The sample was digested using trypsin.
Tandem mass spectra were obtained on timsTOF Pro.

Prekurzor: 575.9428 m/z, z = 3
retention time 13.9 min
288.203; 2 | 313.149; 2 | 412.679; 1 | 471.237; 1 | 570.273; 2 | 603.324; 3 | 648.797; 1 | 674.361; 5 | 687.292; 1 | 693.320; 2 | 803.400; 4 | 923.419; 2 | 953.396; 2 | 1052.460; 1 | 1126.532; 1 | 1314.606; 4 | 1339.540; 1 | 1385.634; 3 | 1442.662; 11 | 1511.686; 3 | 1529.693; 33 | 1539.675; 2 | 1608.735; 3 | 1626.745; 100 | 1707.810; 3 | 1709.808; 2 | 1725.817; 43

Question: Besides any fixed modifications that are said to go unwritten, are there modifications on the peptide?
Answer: No, there is none to report.

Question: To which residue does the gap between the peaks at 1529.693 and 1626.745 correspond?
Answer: The gap equals 97.052 and corresponds to proline (P), which has a residue mass of 97.053.

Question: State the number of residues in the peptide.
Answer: 16 residues.

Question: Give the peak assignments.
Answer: y2 +LR = 288.203; y4 +WE = 603.324; y5 +A = 674.361; y6 +E = 803.400; y9 +GEH = 1126.532; y11 +ST = 1314.606; y12 +A = 1385.634; y12++ = 693.320; y13 +G = 1442.662; y14 +S = 1529.693; y15 +P = 1626.745; b10 = 923.419; b11 +E = 1052.460; y11-H2O++ = 648.797; y14-H2O = 1511.686; y15-H2O = 1608.735; precursor-NH3+++ = 570.273; precursor = 1725.817; internal PSGA = 313.149

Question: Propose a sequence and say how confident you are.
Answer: VPSGASTGEHEAWELR - high

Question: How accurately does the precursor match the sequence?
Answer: Theoretical m/z = 575.9445, thus error = -3.0 ppm.

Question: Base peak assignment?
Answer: At m/z 1626.745: y15, corresponding to the last 15 residues (PSGASTGEHEAWELR), charge 1+.

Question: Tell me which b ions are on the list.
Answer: b10 and b11.